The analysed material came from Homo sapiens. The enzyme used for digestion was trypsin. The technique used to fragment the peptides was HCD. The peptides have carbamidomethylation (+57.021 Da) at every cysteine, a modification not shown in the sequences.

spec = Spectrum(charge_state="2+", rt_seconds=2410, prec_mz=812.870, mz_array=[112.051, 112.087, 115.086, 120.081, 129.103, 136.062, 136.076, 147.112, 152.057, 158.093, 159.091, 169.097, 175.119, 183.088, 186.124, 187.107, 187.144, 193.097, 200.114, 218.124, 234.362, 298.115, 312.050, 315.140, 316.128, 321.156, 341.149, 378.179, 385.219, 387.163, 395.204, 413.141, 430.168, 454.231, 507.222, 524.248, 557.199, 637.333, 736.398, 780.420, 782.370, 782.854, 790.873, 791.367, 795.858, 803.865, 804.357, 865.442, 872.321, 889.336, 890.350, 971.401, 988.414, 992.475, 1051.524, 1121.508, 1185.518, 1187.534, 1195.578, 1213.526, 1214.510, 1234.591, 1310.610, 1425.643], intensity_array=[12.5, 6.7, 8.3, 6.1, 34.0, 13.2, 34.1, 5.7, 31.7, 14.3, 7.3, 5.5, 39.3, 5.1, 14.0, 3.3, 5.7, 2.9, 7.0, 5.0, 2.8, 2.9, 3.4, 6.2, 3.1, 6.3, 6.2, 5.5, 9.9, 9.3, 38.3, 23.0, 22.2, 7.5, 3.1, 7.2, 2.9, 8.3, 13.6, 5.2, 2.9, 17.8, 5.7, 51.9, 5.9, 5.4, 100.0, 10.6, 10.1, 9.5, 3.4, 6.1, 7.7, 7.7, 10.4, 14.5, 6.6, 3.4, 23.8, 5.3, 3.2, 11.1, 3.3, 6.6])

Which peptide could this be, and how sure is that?
[Carbamyl]-RDDGSWEVIEGYR, 99%

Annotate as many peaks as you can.
m/z 804.357: p-NH3^2
m/z 175.119: y1
m/z 395.204: y3
m/z 136.076: Imm-Y
m/z 1195.578: y10
m/z 413.141: b3-NH3
m/z 430.168: b3
m/z 158.093: y1-NH3
m/z 736.398: y6
m/z 865.442: y7
m/z 1051.524: y8
m/z 872.321: b7-NH3
m/z 889.336: b7
m/z 637.333: y5
m/z 988.414: b8
m/z 159.091: Imm-W
m/z 524.248: y4
m/z 200.114: b1
m/z 112.087: Imm-R-NH3
m/z 1425.643: y12
m/z 321.156: y2-NH3
m/z 315.140: b2
m/z 378.179: y3-NH3
m/z 803.865: p-H2O^2
m/z 1213.526: b10-NH3
m/z 1310.610: y11
m/z 316.128: int(WE)
m/z 507.222: y4-NH3
m/z 557.199: b5-NH3
m/z 298.115: b2-NH3

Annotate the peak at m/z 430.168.
Peak at m/z 430.168, assigned b3: the first 3 residues (RDD), charge 1+.

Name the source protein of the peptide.
Glutamate dehydrogenase 2, mitochondrial (GLUD2, P49448), residues 124 to 136 (not unique: other genes encoding it, 1).

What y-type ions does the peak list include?
y1, y3, y4, y5, y6, y7, y8, y10, y11 and y12.